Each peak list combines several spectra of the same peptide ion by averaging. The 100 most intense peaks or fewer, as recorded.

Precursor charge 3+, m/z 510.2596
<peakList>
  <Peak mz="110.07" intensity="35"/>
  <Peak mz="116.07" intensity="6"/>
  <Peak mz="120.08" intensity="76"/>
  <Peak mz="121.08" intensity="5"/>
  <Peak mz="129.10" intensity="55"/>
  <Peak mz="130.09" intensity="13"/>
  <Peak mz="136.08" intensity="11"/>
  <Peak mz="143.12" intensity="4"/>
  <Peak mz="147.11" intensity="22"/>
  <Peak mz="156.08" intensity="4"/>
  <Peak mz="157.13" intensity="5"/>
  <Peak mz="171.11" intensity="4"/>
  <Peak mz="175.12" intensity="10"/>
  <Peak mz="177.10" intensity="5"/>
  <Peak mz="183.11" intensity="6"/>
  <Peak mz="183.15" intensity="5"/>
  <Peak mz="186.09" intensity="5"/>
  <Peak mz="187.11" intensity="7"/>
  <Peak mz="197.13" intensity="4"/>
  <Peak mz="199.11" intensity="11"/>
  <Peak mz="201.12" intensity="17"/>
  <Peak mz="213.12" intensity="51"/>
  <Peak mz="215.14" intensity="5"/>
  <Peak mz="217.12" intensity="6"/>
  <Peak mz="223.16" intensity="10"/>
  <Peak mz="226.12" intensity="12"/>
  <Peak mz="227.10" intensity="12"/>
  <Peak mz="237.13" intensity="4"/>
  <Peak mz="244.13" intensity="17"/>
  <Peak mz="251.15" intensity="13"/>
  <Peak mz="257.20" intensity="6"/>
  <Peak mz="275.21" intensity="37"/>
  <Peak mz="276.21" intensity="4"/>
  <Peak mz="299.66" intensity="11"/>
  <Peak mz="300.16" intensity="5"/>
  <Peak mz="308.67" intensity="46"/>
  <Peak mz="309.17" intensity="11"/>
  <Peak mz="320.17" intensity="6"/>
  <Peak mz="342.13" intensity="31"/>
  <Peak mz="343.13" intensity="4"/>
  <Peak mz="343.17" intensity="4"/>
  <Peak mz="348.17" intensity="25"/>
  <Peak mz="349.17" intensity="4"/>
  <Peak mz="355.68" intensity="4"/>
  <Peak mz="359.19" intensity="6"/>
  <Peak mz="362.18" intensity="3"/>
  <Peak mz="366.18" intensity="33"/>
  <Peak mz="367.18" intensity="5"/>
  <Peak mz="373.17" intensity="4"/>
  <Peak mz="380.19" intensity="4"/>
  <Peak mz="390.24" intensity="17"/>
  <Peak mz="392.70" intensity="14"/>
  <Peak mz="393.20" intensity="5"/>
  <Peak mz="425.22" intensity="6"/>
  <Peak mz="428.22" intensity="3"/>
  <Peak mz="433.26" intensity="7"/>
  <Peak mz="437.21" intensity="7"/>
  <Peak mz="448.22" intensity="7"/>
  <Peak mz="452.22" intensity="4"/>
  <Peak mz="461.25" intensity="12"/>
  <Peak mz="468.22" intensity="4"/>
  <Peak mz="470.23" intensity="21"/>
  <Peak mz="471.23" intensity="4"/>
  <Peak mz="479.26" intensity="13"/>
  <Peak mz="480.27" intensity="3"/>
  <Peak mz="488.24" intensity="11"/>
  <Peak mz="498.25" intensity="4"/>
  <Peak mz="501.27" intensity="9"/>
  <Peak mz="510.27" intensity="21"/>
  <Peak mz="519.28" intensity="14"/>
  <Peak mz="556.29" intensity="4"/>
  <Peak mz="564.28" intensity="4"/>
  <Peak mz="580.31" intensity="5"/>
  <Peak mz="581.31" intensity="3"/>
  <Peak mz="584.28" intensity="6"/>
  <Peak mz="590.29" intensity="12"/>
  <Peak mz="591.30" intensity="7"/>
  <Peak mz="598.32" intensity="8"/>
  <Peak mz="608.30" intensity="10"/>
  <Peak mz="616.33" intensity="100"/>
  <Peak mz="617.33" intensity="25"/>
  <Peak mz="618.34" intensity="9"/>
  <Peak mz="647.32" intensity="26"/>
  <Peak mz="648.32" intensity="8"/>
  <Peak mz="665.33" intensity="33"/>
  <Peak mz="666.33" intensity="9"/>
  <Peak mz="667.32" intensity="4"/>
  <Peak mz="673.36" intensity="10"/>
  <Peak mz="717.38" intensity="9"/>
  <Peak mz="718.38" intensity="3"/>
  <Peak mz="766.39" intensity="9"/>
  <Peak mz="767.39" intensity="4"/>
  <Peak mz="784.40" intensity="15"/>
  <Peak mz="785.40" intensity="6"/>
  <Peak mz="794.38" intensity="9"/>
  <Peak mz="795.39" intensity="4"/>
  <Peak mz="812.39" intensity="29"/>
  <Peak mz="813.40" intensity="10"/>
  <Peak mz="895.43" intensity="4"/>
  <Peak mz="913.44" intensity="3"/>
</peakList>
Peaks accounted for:
147.11 y1 +K
275.21 y2 +K
390.24 y3 +D
519.28 y4 +E
616.33 y5 +P
308.67 y5^2+
717.38 y6 +T
359.19 y6^2+
366.18 b3 +EVH
479.26 b4 +I
608.30 b5 +E
665.33 b6 +G
812.39 b7 +F
913.44 b8 +T
129.10 y1-H2O
130.09 y1-NH3
257.20 y2-H2O
187.11 y3-NH3^2+
501.27 y4-H2O
598.32 y5-H2O
299.66 y5-H2O^2+
348.17 b3-H2O
590.29 b5-H2O
647.32 b6-H2O
794.38 b7-H2O
895.43 b8-H2O
448.22 b8-H2O^2+
201.12 a2
580.31 a5
784.40 a7
171.11 int TP-CO
199.11 int TP
223.16 int HI-CO
227.10 int PE
237.13 int VH
244.13 int DK
251.15 int HI
300.16 int IEG
342.13 int PED
362.18 int HIE-H2O
373.17 int EDK
380.19 int HIE
437.21 int HIEG
470.23 int PEDK
110.07 imm(H)
120.08 imm(F)
121.08 imm(F) iso1
276.21 y2 iso1
309.17 y5^2+ iso1
343.13 int PED iso1
349.17 b3-H2O iso1
367.18 b3 iso1
471.23 int PEDK iso1
480.27 b4 iso1
581.31 a5 iso1
591.30 b5-H2O iso1
617.33 y5 iso1
618.34 y5 iso2
648.32 b6-H2O iso1
666.33 b6 iso1
667.32 b6 iso2
718.38 y6 iso1
785.40 a7 iso1
795.39 b7-H2O iso1
813.40 b7 iso1
Leading candidate: EVHIEGFTPEDKK
Reliability: high
Mods: none
Molecular formula: C68H105N17O23
Calculated monoisotopic mass: 1527.7569 Da
Backbone bonds with an ion: 10 of 12

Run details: The sample under study is from Escherichia coli. Fragmented using HCD.